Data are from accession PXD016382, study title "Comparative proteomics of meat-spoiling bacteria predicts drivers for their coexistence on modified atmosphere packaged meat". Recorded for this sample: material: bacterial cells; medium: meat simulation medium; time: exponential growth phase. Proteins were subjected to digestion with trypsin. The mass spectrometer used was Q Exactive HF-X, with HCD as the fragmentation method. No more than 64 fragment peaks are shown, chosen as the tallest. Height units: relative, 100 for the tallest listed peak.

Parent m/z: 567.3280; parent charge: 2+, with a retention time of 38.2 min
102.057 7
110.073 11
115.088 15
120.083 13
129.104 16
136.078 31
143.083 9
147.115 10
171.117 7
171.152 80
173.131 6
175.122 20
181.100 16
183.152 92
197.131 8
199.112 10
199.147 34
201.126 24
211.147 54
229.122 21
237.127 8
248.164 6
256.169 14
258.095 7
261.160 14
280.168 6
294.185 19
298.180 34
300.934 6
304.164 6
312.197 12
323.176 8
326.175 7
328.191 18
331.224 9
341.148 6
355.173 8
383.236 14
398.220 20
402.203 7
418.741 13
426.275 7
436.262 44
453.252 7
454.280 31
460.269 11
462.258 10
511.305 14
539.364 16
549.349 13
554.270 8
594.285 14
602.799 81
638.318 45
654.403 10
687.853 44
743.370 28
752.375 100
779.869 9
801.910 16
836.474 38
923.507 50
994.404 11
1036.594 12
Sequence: PLSPLDIHNK - high
Elemental formula: C51H84N14O15
Precursor mass error: +15.3 ppm
Explained intensity: 30%
Bond coverage: 7 of 9
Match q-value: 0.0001
Precursor neutral mass: 1132.641 Da
Labelled peaks:
- H immonium, 110.073
- y1-H2O, 129.104
- y1, 147.115
- a2, 183.152
- b2, 211.147
- y2, 261.160
- b3-H2O, 280.168
- b3, 298.180
- int(PLD), 326.175
- y3, 398.220
- y7++, 418.741
- y8-H2O++, 453.252
- y8++, 462.258
- y4, 511.305
- y7, 836.474
- y8, 923.507
- y9, 1036.594